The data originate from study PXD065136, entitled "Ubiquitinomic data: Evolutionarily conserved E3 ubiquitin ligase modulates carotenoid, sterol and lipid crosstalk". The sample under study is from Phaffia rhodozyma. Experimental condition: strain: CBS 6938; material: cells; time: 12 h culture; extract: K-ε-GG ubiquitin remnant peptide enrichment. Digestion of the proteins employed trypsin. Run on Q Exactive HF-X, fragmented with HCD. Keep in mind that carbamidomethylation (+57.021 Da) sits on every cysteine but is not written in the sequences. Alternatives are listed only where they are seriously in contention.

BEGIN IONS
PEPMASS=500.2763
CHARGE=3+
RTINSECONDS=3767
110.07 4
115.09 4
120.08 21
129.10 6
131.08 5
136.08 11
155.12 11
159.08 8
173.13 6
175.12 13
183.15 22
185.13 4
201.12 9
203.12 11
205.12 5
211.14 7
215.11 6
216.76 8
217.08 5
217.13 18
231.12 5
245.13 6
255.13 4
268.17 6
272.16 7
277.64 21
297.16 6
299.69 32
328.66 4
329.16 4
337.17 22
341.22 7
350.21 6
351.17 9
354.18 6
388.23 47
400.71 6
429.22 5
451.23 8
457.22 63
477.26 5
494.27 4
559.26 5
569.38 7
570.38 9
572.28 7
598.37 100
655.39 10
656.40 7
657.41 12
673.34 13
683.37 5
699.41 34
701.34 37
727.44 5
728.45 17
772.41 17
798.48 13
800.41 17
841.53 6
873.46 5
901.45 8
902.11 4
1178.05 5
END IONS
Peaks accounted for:
ion	m/z
y6+	598.37
b4+	457.22
y4+	388.23
b6+	701.34
y7+	699.41
y6++	299.69
int(PI-CO)	183.15
Imm-F	120.08
b5++	277.64
int(PF-CO)	217.13
a7+	772.41
b7+	800.41
y8+	798.48
y1+	175.12
a6+	673.34
b6++	351.17
int(VT)	201.12
b8+	901.45
b8++	451.23
int(PI)	211.14
int(PIG)	268.17
int(VT-CO)	173.13
int(PF)	245.13
y2-NH3+	215.11
b7++	400.71
y7++	350.21
a4+	429.22
a8+	873.46
b3+	329.16
parent-H2O+++	494.27
Assignment: DRGQPFVTPIGVGR
Assignment confidence: 99%
Not ruled out: none in contention
Modified residues: none
Error: +1.2 ppm
Explained intensity: 70%
Protein's organism: Phaffia rhodozyma